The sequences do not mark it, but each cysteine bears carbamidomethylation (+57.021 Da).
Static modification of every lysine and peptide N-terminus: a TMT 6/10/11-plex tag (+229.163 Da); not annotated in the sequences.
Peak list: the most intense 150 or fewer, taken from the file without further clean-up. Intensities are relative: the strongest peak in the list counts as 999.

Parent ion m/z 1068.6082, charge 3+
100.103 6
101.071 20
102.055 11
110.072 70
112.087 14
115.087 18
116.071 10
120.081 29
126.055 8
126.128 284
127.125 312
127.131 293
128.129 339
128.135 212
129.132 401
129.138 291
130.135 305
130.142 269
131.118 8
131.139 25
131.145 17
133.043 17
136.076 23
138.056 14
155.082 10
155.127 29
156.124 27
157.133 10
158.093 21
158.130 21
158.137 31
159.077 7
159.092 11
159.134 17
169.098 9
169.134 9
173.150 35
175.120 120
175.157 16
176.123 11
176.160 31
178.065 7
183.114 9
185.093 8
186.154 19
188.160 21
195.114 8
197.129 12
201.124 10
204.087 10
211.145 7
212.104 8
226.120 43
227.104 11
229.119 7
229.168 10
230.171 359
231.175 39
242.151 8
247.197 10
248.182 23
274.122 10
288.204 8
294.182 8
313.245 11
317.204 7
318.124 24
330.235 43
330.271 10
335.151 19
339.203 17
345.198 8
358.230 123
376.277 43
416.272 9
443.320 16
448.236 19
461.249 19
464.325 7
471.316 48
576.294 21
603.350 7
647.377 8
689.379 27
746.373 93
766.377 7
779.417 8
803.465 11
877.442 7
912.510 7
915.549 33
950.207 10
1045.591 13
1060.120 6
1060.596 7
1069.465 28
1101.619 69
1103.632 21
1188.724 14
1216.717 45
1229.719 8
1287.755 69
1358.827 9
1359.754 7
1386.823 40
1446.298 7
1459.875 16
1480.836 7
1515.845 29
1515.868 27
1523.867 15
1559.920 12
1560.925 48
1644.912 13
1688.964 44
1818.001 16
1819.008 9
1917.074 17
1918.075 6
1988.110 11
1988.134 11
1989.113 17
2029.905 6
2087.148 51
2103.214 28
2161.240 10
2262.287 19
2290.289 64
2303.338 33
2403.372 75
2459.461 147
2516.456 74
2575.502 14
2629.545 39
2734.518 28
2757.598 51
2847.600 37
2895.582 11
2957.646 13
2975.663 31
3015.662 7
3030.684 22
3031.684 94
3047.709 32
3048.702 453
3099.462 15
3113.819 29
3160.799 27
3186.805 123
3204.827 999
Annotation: 175.120 y1, 335.151 y2, 448.236 y3, 576.294 y4, 689.379 y5, 915.549 y7, 1101.619 y9, 1559.920 y11, 1688.964 y12, 1818.001 y13, 1917.074 y14, 1988.110 y15, 358.230 b1, 471.316 b2, 746.373 b4, 1103.632 b5, 1216.717 b6, 1287.755 b7, 1386.823 b8, 1515.868 b9, 1644.912 b10, 2103.214 b12, 158.093 y1-NH3, 318.124 y2-NH3, 330.235 a1, 443.320 a2, 603.350 a3, 1188.724 a6, 1358.827 a8, 101.071 immonium Q, 102.055 immonium E, 112.087 immonium R-NH3, 133.043 immonium C(cam), 230.171 whole tag, 126.128 tag reporter, 127.125 tag reporter, 127.131 tag reporter, 128.129 tag reporter, 128.135 tag reporter, 129.132 tag reporter, 129.138 tag reporter, 130.135 tag reporter, 130.142 tag reporter, 131.139 tag reporter, 131.145 tag reporter, 176.123 y1 M+1, 231.175 whole tag M+1, 1819.008 y13 M+1, 1918.075 y14 M+1, 1989.113 y15 M+1
Peptide candidates:
1) QICDKLAVEETKGELLLQLCR, 99%
Error: +0.0 ppm
Bond coverage: 16 of 20
Protein's organism: Homo sapiens
Observed mass: 3202.803 Da
Order not shown by the fragments: C3-D4, T11-K12, G13-E14

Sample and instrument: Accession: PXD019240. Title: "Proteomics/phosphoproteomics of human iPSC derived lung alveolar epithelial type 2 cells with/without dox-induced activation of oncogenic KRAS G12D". Origin (species): Homo sapiens. Recorded for this sample: strain: iPSC line with NKX2-1 GFP and SFTPC tdTomato reporters; material: iPSC-derived alveolar epithelial type 2 cells; genotype: doxycycline-inducible KRAS G12D in AAVS1; extract: whole proteome; tmt mix: doxycycline vs vehicle. Enzymatic digestion was performed using trypsin. The mass spectrometer used for acquisition was Q Exactive HF-X. Multiply charged fragments may be listed at their singly charged m/z, since the data were charge-deconvoluted.